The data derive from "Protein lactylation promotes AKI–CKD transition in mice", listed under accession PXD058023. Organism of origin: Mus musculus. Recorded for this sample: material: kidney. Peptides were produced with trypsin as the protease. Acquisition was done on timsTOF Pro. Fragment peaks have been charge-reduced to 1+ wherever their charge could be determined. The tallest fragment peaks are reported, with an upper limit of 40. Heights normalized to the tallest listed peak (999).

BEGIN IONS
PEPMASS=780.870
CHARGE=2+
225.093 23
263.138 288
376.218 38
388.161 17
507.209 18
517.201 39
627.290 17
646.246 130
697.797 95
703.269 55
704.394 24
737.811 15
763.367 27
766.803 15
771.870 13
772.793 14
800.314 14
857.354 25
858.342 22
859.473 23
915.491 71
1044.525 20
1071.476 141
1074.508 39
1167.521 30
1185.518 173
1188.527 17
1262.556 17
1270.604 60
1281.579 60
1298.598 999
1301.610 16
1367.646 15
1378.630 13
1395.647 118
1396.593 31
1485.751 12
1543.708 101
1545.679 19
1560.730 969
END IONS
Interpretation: SHYEEGPGK[+86.0368]NLPF - probable, 90%
Modifications: hydroxyisobutyrylation on K9
Calculated mass: 1559.7256 Da
Share of listed intensity explained: 86%
Bond coverage: 10 of 12
Protein: Cytochrome c oxidase subunit 7C, mitochondrial (Cox7c, P17665)
Organism: Mus musculus
Measured neutral mass: 1559.725 Da
Fragment matches: y2 (263.138), y3 (376.218), b3 (388.161), b4 (517.201), b5 (646.246), b6 (703.269), y5 (704.394), parent-H2O 2+ (771.870), b7 (800.314), b8 (857.354), y8 (915.491), y9 (1044.525), b9 (1071.476), b10-H2O (1167.521), b10 (1185.518), a11 (1270.604), b11-NH3 (1281.579), b11 (1298.598), a12 (1367.646), b12-NH3 (1378.630), b12 (1395.647), parent (1560.730)